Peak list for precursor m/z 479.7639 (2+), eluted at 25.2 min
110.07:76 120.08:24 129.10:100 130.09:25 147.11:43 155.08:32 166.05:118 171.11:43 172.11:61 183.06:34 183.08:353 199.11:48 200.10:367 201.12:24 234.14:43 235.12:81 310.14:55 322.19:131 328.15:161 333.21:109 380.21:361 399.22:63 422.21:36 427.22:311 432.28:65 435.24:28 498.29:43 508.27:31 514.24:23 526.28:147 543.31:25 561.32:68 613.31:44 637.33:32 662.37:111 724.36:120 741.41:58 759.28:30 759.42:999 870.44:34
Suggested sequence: AQPTEVVSK
Estimated probability: 0.99
Formula: C41H71N11O15 | Monoisotopic mass: 957.5131 Da | Mass error: +0.1 ppm | Explained intensity: 79% | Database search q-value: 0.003 | Species: Blautia producta | Cleavage: one end was not made by the enzyme | Order not shown by the fragments: A1-Q2
Peak labels:
110.07 76 n/a
120.08 24 n/a
129.10 100 y_1-H2O
130.09 25 y_1-NH3
147.11 43 y_1
155.08 32 n/a
166.05 118 n/a
171.11 43 int PT-CO
172.11 61 a_2
183.06 34 n/a
183.08 353 b_2-NH3
199.11 48 int PT
200.10 367 b_2
201.12 24 n/a
234.14 43 y_2
235.12 81 n/a
310.14 55 int PTE-H2O
322.19 131 n/a
328.15 161 int PTE
333.21 109 y_3
380.21 361 y_7++
399.22 63 n/a
422.21 36 n/a
427.22 311 int PTEV
432.28 65 y_4
435.24 28 y_8-H2O++
498.29 43 n/a
508.27 31 n/a
514.24 23 n/a
526.28 147 int PTEVV
543.31 25 y_5-H2O
561.32 68 y_5
613.31 44 n/a
637.33 32 n/a
662.37 111 y_6
724.36 120 n/a
741.41 58 y_7-H2O
759.28 30 n/a
759.42 999 y_7
870.44 34 n/a

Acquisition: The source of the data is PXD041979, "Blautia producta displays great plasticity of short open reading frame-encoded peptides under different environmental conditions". Sampled organism(s): Blautia producta ATCC 27340 = DSM 2950. Experimental condition: strain: DSM 2950; genome: CP039126; material: cells; time: exponential phase; medium: YCFA; extract: low-molecular-weight fraction, basic depletion (ACN/TEAB). The sample was digested using trypsin. The data were collected using HCD fragmentation.